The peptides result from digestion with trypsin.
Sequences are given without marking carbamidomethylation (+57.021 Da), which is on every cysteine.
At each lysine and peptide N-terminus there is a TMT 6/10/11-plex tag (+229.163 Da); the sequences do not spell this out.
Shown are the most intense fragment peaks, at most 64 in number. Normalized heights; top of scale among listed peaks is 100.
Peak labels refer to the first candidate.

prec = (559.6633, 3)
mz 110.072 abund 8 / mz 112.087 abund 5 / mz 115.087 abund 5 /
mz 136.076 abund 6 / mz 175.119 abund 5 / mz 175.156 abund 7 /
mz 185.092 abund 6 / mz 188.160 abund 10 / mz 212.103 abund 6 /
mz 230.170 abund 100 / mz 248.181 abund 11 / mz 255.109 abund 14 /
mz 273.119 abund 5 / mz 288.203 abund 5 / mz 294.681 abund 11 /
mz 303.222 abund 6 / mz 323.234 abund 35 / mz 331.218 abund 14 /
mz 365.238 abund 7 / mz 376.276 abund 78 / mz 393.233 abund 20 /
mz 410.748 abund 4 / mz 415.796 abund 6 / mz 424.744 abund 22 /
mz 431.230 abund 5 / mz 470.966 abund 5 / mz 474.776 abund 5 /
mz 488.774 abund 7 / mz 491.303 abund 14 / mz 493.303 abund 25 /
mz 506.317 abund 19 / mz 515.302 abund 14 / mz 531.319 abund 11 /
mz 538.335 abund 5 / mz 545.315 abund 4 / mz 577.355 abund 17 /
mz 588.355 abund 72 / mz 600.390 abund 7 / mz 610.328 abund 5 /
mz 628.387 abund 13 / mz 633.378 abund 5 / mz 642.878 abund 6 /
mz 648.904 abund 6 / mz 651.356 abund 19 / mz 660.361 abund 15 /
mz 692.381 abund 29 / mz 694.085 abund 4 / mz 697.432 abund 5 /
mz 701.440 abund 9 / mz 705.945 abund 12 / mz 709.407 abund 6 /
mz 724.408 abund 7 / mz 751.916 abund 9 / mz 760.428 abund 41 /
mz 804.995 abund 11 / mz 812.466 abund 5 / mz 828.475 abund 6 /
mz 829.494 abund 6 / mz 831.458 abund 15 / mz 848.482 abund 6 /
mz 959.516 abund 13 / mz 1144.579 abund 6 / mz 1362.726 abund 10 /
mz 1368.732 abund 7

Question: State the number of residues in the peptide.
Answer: It contains 10 residues.

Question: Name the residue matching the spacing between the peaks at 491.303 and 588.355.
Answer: The gap amounts to 97.052; the matching residue is proline (P) at residue mass 97.053.

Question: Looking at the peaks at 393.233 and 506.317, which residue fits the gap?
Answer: Subtraction gives 113.084, which matches the residue mass of leucine or isoleucine (L/I) (113.084).

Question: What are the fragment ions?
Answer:
| m/z | ion |
|---|---|
| 112.087 | immonium R-NH3 |
| 136.076 | immonium Y |
| 230.170 | cleaved tag |
| 294.681 | y3++ |
| 365.238 | a1 |
| 376.276 | y1 |
| 393.233 | b1 |
| 424.744 | b5++ |
| 488.774 | b6++ |
| 491.303 | y2 |
| 493.303 | y6++ |
| 506.317 | b2 |
| 545.315 | b7++ |
| 577.355 | b3 |
| 588.355 | y3 |
| 642.878 | y9++ |
| 651.356 | b9++ |
| 692.381 | b4 |
| 701.440 | y4 |
| 812.466 | y5-NH3 |
| 829.494 | y5 |
| 831.458 | b5-NH3 |
| 848.482 | b5 |
| 959.516 | b6-NH3 |

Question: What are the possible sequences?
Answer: {"YIADRQLPDK": "very high, 99%"}

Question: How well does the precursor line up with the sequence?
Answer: The theoretical m/z is 559.6627, which gives an error of +1.1 ppm.

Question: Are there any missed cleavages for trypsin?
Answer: The enzyme failed to cut after R5, giving a count of 1.